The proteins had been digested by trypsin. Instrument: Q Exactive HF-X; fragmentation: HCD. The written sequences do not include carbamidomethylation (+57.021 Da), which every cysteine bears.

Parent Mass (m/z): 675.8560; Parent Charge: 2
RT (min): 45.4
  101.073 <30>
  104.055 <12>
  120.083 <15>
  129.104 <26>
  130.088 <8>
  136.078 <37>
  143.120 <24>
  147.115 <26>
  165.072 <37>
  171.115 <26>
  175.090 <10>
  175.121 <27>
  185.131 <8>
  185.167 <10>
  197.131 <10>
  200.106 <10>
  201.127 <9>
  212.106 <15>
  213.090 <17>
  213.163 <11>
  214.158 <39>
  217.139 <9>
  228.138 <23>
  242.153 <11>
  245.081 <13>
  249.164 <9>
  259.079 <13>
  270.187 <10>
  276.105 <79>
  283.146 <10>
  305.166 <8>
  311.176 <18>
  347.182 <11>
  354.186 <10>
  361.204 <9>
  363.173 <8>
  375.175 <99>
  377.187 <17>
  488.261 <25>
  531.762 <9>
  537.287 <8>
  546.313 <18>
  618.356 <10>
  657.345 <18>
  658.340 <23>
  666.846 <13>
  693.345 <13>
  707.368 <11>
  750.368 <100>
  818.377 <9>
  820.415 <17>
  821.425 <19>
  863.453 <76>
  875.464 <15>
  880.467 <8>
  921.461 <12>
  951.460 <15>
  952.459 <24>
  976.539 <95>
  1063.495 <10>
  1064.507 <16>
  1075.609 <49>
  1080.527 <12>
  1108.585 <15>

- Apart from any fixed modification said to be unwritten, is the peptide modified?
  Yes, the peptide bears oxidation on M1.

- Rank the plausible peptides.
  M[+15.9949]QVLLGSMNVSR
Est. probability: 0.99
Other possibilities: none found

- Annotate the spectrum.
  175.121 (y1) | 693.345 (y6) | 750.368 (y7) | 863.453 (y8) | 976.539 (y9) | 1075.609 (y10) | 276.105 (b2) | 375.175 (b3) | 488.261 (b4) | 212.106 (b2-CH4SO) | 259.079 (b2-NH3) | 311.176 (b3-CH4SO) | 666.846 (parent-H2O²⁺) | 143.120 (int LG-CO) | 171.115 (int LG) | 185.167 (int VL-CO) | 213.163 (int VL) | 228.138 (int QV) | 101.073 (Imm-Q) | 104.055 (Imm-M)